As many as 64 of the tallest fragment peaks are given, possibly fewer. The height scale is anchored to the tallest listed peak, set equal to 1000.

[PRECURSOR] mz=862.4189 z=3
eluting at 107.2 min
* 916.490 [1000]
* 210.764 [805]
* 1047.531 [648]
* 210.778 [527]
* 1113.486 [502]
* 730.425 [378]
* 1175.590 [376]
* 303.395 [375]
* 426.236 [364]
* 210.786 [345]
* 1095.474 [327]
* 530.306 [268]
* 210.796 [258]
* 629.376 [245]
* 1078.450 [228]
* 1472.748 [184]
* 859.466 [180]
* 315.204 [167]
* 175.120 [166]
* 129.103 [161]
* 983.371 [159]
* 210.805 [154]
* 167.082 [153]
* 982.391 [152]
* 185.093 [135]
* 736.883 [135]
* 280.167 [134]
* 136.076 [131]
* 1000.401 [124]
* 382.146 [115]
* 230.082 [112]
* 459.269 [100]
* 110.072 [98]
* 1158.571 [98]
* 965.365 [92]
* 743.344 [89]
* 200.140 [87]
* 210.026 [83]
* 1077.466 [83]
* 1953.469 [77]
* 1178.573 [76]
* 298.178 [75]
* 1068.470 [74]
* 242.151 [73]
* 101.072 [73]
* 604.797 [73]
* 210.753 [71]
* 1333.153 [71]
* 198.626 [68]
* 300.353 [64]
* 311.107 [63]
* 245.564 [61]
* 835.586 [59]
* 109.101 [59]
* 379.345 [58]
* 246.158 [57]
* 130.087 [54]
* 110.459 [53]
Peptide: QVVEHC(+57.02)C(+57.02)SIPSLQMGETVANVAR
How sure: 99%
Theoretical neutral mass: 2584.2196 Da; Precursor mass error: +5.9 ppm; Neutral mass: 2584.235 Da; Order taken from the database: Q1-S8, P10-L12, N20-V21
Identified fragments:
y1	175.12
y2	246.16
y4	459.27
y5	530.31
y6	629.38
y7	730.43
y8	859.47
y9	916.49
y10	1047.53
y11	1175.59
y14	1472.75
y14^2+	736.88
b8	1000.40
b9	1113.49
y11-17	1158.57
b8-18	982.39
b8-17	983.37
b9-18	1095.47
a1	101.07
a2	200.14
PS-18 internal	167.08
PS internal	185.09
LQ internal	242.15
SIP-18 internal	280.17
SIP internal	298.18
PSLQ internal	426.24
Imm-H	110.07

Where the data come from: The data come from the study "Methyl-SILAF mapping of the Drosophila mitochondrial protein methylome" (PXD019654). Source species: Drosophila melanogaster. Enzymatic digestion was performed using trypsin. Fragmentation was carried out by HCD.